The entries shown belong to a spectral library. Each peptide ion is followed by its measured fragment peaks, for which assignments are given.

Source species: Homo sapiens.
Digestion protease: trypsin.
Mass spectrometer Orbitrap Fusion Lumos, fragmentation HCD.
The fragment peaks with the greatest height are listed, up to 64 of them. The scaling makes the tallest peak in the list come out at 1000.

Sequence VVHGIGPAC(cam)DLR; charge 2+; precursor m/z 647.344
110.072  835 (H immonium)
112.088  13 (R-17 immonium)
122.072  18
129.103  21
138.067  42
147.114  15
158.093  18 (y1-17)
166.062  30
167.093  31 (int. HG-28)
171.150  118 (a2)
175.120  125 (y1)
195.089  358 (int. HG)
199.145  30 (b2)
209.141  12 (int. VH-28)
220.110  15
226.121  13 (int. GPA)
237.135  84 (int. VH)
265.131  41
271.179  21 (y2-17)
280.179  29
288.204  706 (y2)
290.163  94
292.215  28
294.156  47 (int. VHG)
308.172  125 (int. HGI)
318.194  79 (b3-18)
322.152  87
336.205  320 (b3)
365.187  42
365.242  14
393.227  215 (b4)
393.290  13
394.689  13 (y7(2+))
403.232  17 (y3)
407.242  34 (int. VHGI)
444.157  14 (int. PAC(cam)D)
464.264  13
478.315  57 (a5)
501.180  23
506.311  61 (b5)
539.269  79 (y10-18(2+))
548.275  647 (y10(2+))
553.271  13
563.350  34
580.289  39
597.811  23 (y11(2+))
602.807  14
614.264  14
634.301  16 (y5)
671.288  22
731.352  204 (y6)
770.362  15 (y7-18)
771.349  42 (y7-17)
772.368  13
788.375  694 (y7)
790.358  26
808.344  162
901.460  269 (y8)
923.451  17
941.464  31
958.482  1000 (y9)
1006.479  36 (b10)
1095.543  168 (y10)
1119.561  13 (b11)
Reliability: 99%

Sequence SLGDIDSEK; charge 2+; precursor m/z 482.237
110.072  14
128.108  34
129.103  47 (y1-18)
130.087  26 (y1-17)
136.076  55
141.103  10
147.113  57 (y1)
173.129  1000 (a2)
201.124  123 (b2)
229.119  24 (int. DI)
240.135  19 (b3-18)
244.166  11
249.160  19
253.094  13
254.162  13
258.146  47 (b3)
276.157  37 (y2)
286.141  24 (int. LGD)
286.188  11
314.098  10
325.200  13
363.189  115 (y3)
375.117  13
401.169  19 (int. GDID)
439.279  11
460.204  18 (y4-18)
478.216  79 (y4)
488.197  15
504.159  12
550.312  38
591.300  103 (y5)
599.234  11
617.240  16
686.364  12
706.328  36 (y6)
711.349  17
728.410  27
745.339  28 (y7-18)
763.349  465 (y7)
799.431  10
876.430  14 (y8)
Reliability: 99%

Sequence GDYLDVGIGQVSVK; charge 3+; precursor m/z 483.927
110.072  80
120.081  418
126.427  55
127.051  205
129.103  365 (y1-18)
130.066  84
130.087  198 (y1-17)
133.044  157
136.076  1000 (Y immonium)
143.119  194
145.062  95 (a2)
147.114  322 (y1)
156.079  72
159.093  191
159.113  75
165.103  51
170.738  62
170.869  79
171.112  63
173.057  118 (b2)
173.129  384
175.119  109
183.114  95
186.088  301
187.108  145
201.125  131
211.117  57
217.083  60
240.137  74
246.182  95 (y2)
249.160  138
251.102  66
277.156  65
277.432  52
284.134  53
310.179  123
333.216  169 (y3)
336.122  126 (b3)
354.178  76
385.208  55 (int. LDVG)
392.185  201 (int. DYL)
432.281  157 (y4)
435.278  71
464.287  63
503.332  116
543.324  71 (y5-17)
564.237  99 (b5)
600.315  49
617.362  701 (y6)
633.298  118
637.330  60
655.291  185
685.156  56
686.606  56
699.347  98
706.358  75
730.448  102 (y7)
734.315  59
768.373  199
787.471  181 (y8)
Reliability: 99%

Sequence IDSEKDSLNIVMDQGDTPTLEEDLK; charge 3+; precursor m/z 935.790
129.103  240 (y1-18)
130.087  83 (y1-17)
147.114  164 (y1)
199.108  71 (int. TP)
200.140  72 (int. LN-28)
201.125  111 (a2)
203.122  114 (int. VM-28)
228.136  75 (int. LN)
229.119  222 (b2)
231.118  84 (int. VM)
244.095  172 (int. DQ)
247.076  121 (int. MD)
260.198  203 (y2)
301.117  88 (int. DQG)
375.134  111 (int. MDQ)
375.225  142 (y3)
441.238  71 (int. PTLE)
472.753  121 (y8(2+))
493.230  170 (b9-17(2+))
501.743  352 (b9(2+))
504.268  237 (y4)
523.310  99
544.288  101
558.285  277 (b10(2+))
573.291  82 (b5)
633.312  298 (y5)
671.381  82
685.309  214 (int. PTLEED)
688.319  106 (b6)
746.397  191 (y6)
757.340  92 (b7-18)
774.366  76
775.352  123 (b7)
800.422  71
847.444  111 (y7)
870.426  125 (b8-18)
887.462  78
888.438  206 (b8)
889.421  141
926.479  77 (y8-18)
944.497  1000 (y8)
984.470  86 (b9-18)
985.453  176 (b9-17)
986.485  84
994.539  219
1002.478  978 (b9)
1045.545  375 (y9)
1087.576  75
1097.557  76 (b10-18)
1098.540  118 (b10-17)
1101.553  69
1115.563  520 (b10)
1160.571  234 (y10)
1197.601  87 (b11-17)
1199.581  103 (y11-18)
1202.641  69
1214.634  215 (b11)
1217.596  610 (y11)
1219.583  92
1328.624  226
1345.659  137
1460.692  287 (b13)
1574.685  70 (y14-17)
1591.730  189 (y14)
Reliability: 99%